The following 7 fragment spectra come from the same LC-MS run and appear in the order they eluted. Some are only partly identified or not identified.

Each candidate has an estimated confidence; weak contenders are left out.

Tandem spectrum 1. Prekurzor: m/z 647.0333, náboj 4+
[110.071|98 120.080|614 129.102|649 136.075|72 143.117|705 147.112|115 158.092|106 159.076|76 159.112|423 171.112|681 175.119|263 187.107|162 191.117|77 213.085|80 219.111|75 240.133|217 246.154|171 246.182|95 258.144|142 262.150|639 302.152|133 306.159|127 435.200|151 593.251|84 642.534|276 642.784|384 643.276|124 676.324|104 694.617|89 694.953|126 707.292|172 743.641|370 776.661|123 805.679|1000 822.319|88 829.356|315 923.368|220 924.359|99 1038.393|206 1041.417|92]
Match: VASVFANADKGDDEKN[+0.9840]TDNSEDSR
P(correct): 95%
Also possible: none in contention
Theoretical neutral mass: 2584.1161 Da; Explained intensity: 79%; Observed mass: 2584.104 Da; Stretches of unproven order: A6-K15, S20-D22
Peak assignments:
mz,ion
175.119,y1
262.150,y2
593.251,y5
707.292,y6
822.319,y7
923.368,y8
1038.393,y9
1041.417,y19^2+
694.617,y19^3+
743.641,y20^3+
776.661,y21^3+
805.679,y22^3+
829.356,y23^3+
171.112,b2
258.144,b3
158.092,y1-NH3
240.133,b3-H2O
143.117,a2
642.534,prec-H2O^4+
642.784,prec-NH3^4+
159.076,int AS
159.112,int SV-CO
187.107,int SV
191.117,int FA-CO
219.111,int FA
120.080,imm. F
694.953,y19^3+ iso1

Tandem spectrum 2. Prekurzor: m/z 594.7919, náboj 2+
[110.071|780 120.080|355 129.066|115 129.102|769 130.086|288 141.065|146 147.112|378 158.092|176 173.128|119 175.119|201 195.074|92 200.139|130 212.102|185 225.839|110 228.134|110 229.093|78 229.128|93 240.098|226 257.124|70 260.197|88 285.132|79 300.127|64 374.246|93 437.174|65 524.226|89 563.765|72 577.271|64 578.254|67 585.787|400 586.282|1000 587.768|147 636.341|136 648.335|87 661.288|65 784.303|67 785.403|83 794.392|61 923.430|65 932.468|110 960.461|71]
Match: unknown
Observed mass: 1187.569 Da

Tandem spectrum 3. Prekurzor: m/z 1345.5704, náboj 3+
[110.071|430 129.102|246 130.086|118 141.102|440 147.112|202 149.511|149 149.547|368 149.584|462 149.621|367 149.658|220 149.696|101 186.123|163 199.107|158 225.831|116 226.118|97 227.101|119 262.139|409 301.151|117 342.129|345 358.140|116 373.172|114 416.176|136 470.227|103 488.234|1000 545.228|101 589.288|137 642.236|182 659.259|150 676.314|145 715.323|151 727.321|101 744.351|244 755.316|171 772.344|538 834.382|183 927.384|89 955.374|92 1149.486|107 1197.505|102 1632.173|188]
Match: [+57.0215]-KDDENIPMETEETHLEETTESQQNGEEGTSTPEDK
P(correct): 35%
Also possible: none in contention
Observed mass: 4033.689 Da
Peak assignments:
mz,ion
147.112,y1
262.139,y2
488.234,y4
589.288,y5
676.314,y6
834.382,y8
1149.486,y11
1632.173,y29^2+
186.123,b1
301.151,b2
416.176,b3
659.259,b5
772.344,b6
129.102,y1-H2O
130.086,y1-NH3
373.172,y3-H2O
470.227,y4-H2O
642.236,b5-NH3
755.316,b6-NH3
744.351,a6
199.107,int TP
227.101,int PE
342.129,int PED
358.140,int PME
110.071,imm. H

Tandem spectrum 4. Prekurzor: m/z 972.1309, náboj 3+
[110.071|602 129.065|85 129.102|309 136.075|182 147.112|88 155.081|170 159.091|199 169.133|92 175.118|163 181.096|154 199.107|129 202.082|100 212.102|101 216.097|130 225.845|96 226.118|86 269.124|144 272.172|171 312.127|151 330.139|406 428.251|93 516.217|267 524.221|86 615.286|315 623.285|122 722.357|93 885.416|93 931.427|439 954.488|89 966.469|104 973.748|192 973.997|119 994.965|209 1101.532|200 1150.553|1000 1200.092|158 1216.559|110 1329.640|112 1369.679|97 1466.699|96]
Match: NSQWVPTLPNSSHHLDAVPC[+57.0215]STTIN[-17.0265]R
P(correct): 35%
Also possible: none in contention
Observed mass: 2913.371 Da
Peak assignments:
mz,ion
175.118,y1
931.427,y8
1101.532,y10
1216.559,y11
1329.640,y12
1466.699,y13
994.965,y18^2+
1150.553,y21^2+
1200.092,y22^2+
202.082,b2
330.139,b3
516.217,b4
615.286,b5
312.127,b3-H2O
181.096,int PT-H2O
199.107,int PT
212.102,int PN
216.097,int SQ
110.071,imm. H
159.091,imm. W

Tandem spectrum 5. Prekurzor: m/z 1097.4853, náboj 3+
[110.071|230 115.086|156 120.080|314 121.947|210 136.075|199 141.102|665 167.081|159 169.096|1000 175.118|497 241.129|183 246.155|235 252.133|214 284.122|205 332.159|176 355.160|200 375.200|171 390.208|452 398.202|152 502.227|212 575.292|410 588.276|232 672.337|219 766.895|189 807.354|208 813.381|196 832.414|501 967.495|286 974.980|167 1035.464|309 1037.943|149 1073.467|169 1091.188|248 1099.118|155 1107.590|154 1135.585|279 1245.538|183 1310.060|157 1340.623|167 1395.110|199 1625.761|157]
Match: ADPAFGLESSGIAGTTSDEPERIEESGN[-17.0265]DEAR
P(correct): 30%
Also possible: none in contention
Observed mass: 3289.434 Da
Peak assignments:
mz,ion
175.118,y1
246.155,y2
375.200,y3
807.354,y14^2+
1037.943,y19^2+
1073.467,y20^2+
1245.538,y24^2+
1310.060,y25^2+
1395.110,y27^2+
1035.464,y30^3+
284.122,b3
355.160,b4
502.227,b5
672.337,b7
120.080,imm. F

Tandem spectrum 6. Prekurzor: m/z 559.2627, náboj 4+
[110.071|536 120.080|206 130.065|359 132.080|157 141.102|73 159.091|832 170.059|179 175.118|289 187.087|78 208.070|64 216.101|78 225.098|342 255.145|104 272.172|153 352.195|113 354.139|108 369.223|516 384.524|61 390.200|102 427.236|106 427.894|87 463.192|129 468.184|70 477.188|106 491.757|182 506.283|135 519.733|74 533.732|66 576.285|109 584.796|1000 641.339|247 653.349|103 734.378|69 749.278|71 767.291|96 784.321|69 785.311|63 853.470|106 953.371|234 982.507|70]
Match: SHEGT[-18.0106]SGEWIWESLFHPPR
P(correct): 35%
Also possible: SHEGTS[-18.0106]GEWIWESLFHPPR (confidence 30%); SHEGTSGE[-18.0106]WIWESLFHPPR (confidence 20%)
The site of the modification is ambiguous.
Observed mass: 2233.022 Da
Peak assignments, taking the likeliest candidate:
mz,ion
175.118,y1
272.172,y2
369.223,y3
506.283,y4
653.349,y5
853.470,y7
427.236,y7^2+
982.507,y8
491.757,y8^2+
584.796,y9^2+
390.200,y9^3+
641.339,y10^2+
427.894,y10^3+
734.378,y11^2+
225.098,b2
354.139,b3
767.291,b8
953.371,b9
477.188,b9^2+
533.732,b10^2+
255.145,y2-NH3
352.195,y3-NH3
576.285,y9-NH3^2+
749.278,b8-H2O
468.184,b9-H2O^2+
110.071,imm. H
120.080,imm. F
159.091,imm. W

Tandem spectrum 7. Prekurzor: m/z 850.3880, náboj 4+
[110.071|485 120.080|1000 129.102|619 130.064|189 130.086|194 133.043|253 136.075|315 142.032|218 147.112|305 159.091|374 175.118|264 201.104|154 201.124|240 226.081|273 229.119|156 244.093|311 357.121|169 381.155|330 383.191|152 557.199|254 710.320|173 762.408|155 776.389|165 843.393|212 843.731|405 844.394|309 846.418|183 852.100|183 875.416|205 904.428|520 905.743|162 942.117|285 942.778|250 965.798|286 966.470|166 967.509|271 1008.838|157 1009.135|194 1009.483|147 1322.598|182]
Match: ENMEAISPLKN[+0.9840]GM[+15.9949]VEDWDSFQAILDHTYK
P(correct): 85%
Also possible: none in contention
Theoretical neutral mass: 3397.5483 Da; Explained intensity: 57%; Observed mass: 3397.523 Da; Stretches of unproven order: E1-N2, M3-E4, P8-I23, L24-Y28
Peak assignments:
mz,ion
147.112,y1
776.389,y6
875.416,y22^3+
904.428,y23^3+
942.117,y24^3+
965.798,y25^3+
244.093,b2
129.102,y1-H2O
130.086,y1-NH3
226.081,b2-H2O
357.121,b3-H2O
557.199,b5-H2O
201.124,int IS
229.119,int VE
110.071,imm. H
120.080,imm. F
136.075,imm. Y
159.091,imm. W

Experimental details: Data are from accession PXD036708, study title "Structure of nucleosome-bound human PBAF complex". The biological source of the sample is Homo sapiens. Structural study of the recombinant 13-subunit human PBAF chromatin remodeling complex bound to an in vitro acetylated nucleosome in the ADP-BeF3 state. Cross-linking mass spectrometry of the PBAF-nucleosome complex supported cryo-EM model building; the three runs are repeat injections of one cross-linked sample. Conditions of this sample: strain: Expi293F; material: purified recombinant PBAF complex bound to acetylated nucleosome; treatment: DSS cross-linking with ADP-BeF3. Protease for the digest: trypsin. Fragment spectra were generated by HCD and measured on Q Exactive.